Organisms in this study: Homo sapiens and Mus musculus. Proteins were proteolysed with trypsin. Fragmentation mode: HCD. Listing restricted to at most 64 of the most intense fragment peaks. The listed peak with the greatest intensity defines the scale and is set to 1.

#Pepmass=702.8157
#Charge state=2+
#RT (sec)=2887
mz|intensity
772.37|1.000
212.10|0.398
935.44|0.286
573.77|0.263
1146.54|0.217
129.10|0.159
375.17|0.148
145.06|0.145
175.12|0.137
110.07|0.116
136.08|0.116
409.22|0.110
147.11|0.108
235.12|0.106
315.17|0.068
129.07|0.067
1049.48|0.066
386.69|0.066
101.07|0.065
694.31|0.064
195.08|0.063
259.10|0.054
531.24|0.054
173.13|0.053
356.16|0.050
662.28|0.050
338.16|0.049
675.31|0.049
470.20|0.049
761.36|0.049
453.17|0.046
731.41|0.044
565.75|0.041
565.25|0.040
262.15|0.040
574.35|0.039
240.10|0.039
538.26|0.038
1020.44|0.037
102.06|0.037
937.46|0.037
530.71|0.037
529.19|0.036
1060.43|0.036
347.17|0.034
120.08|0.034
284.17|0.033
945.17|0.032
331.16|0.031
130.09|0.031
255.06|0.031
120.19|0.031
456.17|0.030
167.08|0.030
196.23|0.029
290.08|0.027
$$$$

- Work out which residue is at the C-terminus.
  R, arginine.

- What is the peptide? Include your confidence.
  SGNPNYPHEFSR
Confidence: 0.99
Next best: -

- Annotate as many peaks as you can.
  772.37  y6
212.10  internal-NP
935.44  y7
573.77  y9++
1146.54  y9
375.17  internal-PNY
145.06  b2
175.12  y1
110.07  immonium H
136.08  immonium Y
409.22  y3
235.12  internal-PH
1049.48  y8
386.69  y6++
694.31  precursor-NH3++
259.10  b3
356.16  b4
675.31  y5
470.20  b5
453.17  b5-NH3
565.75  y9-NH3++ M+1
565.25  y9-NH3++
262.15  y2
538.26  y4
102.06  immonium E
120.08  immonium F

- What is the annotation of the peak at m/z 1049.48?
  The signal at m/z 1049.48 is annotated y8: the last 8 residues (NYPHEFSR), charge 1+.

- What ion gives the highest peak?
  m/z 772.37 is due to y6, that is, the last 6 residues (PHEFSR), charge 1+.